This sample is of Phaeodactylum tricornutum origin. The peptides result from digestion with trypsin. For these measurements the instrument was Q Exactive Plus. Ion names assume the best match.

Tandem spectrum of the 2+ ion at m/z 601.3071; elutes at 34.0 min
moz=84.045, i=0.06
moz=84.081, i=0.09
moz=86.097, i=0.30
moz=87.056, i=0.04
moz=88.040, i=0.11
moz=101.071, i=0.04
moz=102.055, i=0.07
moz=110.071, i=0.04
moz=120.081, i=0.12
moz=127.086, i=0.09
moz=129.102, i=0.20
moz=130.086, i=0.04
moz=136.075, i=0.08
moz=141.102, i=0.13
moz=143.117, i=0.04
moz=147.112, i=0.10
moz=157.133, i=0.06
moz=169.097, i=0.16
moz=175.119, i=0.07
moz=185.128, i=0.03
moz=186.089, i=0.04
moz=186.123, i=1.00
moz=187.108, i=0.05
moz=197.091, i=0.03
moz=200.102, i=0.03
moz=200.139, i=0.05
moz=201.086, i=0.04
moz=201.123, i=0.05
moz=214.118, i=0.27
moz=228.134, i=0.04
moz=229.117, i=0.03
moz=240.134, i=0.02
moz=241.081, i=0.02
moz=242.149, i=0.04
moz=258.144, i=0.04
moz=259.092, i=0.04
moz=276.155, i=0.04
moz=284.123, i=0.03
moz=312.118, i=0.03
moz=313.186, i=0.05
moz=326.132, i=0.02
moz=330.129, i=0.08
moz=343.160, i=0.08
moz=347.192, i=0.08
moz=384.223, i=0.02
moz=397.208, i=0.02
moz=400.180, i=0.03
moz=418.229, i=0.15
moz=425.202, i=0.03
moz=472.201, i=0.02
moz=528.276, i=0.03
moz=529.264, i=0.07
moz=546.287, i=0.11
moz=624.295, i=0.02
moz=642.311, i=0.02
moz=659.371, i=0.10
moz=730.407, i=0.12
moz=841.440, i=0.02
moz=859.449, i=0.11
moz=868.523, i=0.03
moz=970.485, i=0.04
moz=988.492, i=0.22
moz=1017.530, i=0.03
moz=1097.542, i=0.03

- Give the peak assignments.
  147.112,y1 +K
276.155,y2 +E
347.192,y3 +A
418.229,y4 +A
546.287,y5 +Q
659.371,y6 +I
730.407,y7 +A
859.449,y8 +E
988.492,y9 +E
214.118,b2 +NV
343.160,b3 +E
472.201,b4 +E
129.102,y1-H2O
130.086,y1-NH3
258.144,y2-H2O
528.276,y5-H2O
529.264,y5-NH3
841.440,y8-H2O
970.485,y9-H2O
197.091,b2-NH3
326.132,b3-NH3
87.056,a1
186.123,a2
157.133,int AI-CO
185.128,int AI
200.102,int QA
201.086,int EA
201.123,int VE-CO
229.117,int VE
241.081,int EE-H2O
242.149,int IQ
259.092,int EE
312.118,int EEA-H2O
313.186,int AIQ
330.129,int EEA
384.223,int AIQA
400.180,int QAAE
84.045,imm E-H2O
84.081,imm K-NH3
86.097,imm L/I
101.071,imm Q
102.055,imm E

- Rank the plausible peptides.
  NVEEAIQAAEK (99%)